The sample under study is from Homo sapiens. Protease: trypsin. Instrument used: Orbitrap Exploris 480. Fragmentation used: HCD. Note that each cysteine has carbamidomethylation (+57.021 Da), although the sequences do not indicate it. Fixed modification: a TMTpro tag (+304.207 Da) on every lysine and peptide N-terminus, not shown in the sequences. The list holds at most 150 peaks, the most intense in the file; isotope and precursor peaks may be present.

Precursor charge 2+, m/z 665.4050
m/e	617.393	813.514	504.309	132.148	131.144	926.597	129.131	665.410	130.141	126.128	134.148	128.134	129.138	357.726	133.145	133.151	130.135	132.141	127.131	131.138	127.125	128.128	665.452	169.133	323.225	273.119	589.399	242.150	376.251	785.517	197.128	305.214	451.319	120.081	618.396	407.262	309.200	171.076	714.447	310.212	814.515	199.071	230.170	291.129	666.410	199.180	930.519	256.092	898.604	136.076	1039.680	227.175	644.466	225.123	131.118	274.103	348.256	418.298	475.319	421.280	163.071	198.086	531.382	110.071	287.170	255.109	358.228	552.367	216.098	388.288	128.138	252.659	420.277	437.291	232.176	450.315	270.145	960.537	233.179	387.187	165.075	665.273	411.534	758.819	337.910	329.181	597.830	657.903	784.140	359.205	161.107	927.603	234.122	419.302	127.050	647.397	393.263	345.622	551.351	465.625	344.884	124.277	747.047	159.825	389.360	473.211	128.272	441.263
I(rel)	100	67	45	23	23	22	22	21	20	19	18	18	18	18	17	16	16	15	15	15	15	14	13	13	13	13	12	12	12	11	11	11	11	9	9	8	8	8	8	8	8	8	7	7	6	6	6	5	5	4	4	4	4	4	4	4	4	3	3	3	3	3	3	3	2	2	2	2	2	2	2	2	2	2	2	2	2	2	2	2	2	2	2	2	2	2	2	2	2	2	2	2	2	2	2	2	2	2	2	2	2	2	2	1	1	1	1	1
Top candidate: AQLPVLLQSG 99%
Modified residues: only the fixed ones
Molecular formula: C54[13C]7H105N13[15N]2O17
Precursor error: -2.6 ppm
Bonds covered: 8 of 9
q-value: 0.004
Protein match: Collagen alpha-1(XXI) chain (COL21A1, Q96P44)
Taxon: Homo sapiens
Precursor neutral mass: 1328.795 Da
Termini: one end was not made by the enzyme
Residues the ladder does not order: S9-G10
Peaks accounted for:
163.071	y2
291.129	y3
376.251	b1
504.309	b2
617.393	b3
714.447	b4
813.514	b5
926.597	b6
1039.680	b7
273.119	y3-H2O
274.103	y3-NH3
387.187	y4-NH3
348.256	a1
589.399	a3
785.517	a5
898.604	a6
665.410	parent 2+
169.133	internal PV-CO
197.128	internal PV
198.086	internal QS-H2O
199.180	internal LL-CO
216.098	internal QS
227.175	internal LL
242.150	internal QL
310.212	internal LPV
329.181	internal LQS
551.351	internal PVLLQ
305.214	tag ion
126.128	reporter ion
127.125	reporter ion
127.131	reporter ion
128.128	reporter ion
128.134	reporter ion
128.138	reporter ion
129.131	reporter ion
129.138	reporter ion
130.135	reporter ion
130.141	reporter ion
131.138	reporter ion
131.144	reporter ion
132.141	reporter ion
132.148	reporter ion
133.145	reporter ion
133.151	reporter ion
134.148	reporter ion
618.396	b3 13C
814.515	b5 13C
927.603	b6 13C